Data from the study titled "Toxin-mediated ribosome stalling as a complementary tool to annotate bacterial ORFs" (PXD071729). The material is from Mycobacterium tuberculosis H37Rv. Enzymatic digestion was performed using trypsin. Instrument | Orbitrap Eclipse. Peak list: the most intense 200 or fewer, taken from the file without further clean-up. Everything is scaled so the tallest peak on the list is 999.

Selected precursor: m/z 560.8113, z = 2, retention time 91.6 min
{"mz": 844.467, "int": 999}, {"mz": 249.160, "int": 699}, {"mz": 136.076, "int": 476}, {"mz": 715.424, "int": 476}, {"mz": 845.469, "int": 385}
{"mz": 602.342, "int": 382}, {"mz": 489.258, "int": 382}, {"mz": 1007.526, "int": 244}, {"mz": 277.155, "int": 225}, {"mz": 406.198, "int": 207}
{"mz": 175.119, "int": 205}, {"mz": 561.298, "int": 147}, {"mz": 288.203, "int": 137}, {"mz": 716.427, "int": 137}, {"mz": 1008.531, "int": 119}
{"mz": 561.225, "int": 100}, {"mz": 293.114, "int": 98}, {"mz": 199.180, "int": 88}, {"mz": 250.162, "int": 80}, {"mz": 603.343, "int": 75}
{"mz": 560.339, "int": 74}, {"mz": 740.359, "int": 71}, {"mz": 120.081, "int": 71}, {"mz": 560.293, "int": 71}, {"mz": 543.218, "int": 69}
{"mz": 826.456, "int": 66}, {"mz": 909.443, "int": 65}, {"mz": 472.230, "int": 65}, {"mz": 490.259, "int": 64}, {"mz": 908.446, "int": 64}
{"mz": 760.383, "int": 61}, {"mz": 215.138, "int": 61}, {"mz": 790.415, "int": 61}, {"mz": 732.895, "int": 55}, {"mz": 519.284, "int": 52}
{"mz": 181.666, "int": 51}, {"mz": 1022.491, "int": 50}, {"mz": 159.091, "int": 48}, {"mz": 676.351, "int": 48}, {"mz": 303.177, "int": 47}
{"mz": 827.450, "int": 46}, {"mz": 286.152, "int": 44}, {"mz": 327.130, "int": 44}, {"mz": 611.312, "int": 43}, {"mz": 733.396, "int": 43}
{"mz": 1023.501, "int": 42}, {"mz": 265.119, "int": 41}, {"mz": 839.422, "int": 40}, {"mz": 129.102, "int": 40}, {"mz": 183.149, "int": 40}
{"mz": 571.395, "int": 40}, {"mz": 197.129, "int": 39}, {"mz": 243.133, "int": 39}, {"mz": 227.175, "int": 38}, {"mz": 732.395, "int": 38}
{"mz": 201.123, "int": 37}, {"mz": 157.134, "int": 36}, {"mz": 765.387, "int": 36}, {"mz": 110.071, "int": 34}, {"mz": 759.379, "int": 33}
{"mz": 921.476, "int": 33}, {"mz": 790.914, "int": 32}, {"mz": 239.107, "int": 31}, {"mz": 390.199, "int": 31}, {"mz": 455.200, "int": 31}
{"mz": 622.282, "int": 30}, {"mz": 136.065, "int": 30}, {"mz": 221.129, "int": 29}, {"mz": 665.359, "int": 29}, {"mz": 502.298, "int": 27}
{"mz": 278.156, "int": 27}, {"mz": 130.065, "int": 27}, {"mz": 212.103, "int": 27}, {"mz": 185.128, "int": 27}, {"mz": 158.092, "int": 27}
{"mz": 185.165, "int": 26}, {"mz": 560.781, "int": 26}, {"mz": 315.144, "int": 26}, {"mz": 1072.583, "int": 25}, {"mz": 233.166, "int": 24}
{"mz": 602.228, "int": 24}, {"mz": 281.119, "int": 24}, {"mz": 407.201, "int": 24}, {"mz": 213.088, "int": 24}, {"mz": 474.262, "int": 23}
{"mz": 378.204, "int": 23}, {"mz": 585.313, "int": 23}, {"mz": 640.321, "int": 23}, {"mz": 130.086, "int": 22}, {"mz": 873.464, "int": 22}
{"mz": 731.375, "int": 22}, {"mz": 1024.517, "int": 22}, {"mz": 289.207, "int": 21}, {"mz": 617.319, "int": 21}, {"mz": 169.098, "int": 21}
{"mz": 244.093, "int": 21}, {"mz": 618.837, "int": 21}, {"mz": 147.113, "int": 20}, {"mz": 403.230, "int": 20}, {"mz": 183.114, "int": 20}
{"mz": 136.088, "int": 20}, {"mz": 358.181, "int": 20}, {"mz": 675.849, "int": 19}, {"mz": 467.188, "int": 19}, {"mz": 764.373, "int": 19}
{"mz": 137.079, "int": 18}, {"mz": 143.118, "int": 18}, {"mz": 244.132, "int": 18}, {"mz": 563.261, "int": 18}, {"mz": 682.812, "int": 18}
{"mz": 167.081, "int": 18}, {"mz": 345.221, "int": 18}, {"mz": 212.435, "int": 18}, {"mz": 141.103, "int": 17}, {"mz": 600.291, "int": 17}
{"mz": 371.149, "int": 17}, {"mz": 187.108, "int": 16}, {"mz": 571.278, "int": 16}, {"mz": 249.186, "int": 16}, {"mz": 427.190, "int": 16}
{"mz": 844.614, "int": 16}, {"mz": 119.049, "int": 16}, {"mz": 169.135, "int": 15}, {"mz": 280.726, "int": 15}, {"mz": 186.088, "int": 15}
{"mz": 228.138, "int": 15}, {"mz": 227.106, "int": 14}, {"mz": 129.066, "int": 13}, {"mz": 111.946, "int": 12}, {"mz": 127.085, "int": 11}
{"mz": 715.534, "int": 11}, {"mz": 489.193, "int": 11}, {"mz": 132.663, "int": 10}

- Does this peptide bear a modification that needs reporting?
  The answer is no.

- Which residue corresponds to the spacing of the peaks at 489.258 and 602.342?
  Here the gap is 113.084, a match for leucine or isoleucine (L/I) with its residue mass of 113.084.

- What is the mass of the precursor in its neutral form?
  Taking the proton mass 1.00728 off the m/z and then multiplying by 2 gives 1119.608 Da.

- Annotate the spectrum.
  y1 +R at 175.119; y2 +Q at 303.177; y3 +W at 489.258; y4 +I at 602.342; y5 +L at 715.424; y6 +E at 844.467; y7 +Y at 1007.526; b2 +LY at 277.155; b3 +E at 406.198; b4 +L at 519.284; y1-NH3 at 158.092; y2-NH3 at 286.152; y3-NH3 at 472.230; y4-NH3 at 585.313; y6-H2O at 826.456; a2 at 249.160; a3 at 378.204; int LI-CO at 199.180; int EL-CO at 215.138; int LI at 227.175; int EL at 243.133; int YE-CO at 265.119; int YE at 293.114; int WQ at 315.144; immonium Y at 136.076; immonium W at 159.091; immonium Y iso1 at 137.079; a2 iso1 at 250.162; b2 iso1 at 278.156; b3 iso1 at 407.201; y3 iso1 at 490.259; y4 iso1 at 603.343; y5 iso1 at 716.427; y6 iso1 at 845.469; y7 iso1 at 1008.531

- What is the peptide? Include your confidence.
  LYELIWQR [very strong]

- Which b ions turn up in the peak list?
  b2, b3 and b4.

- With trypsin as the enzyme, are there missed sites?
  None present.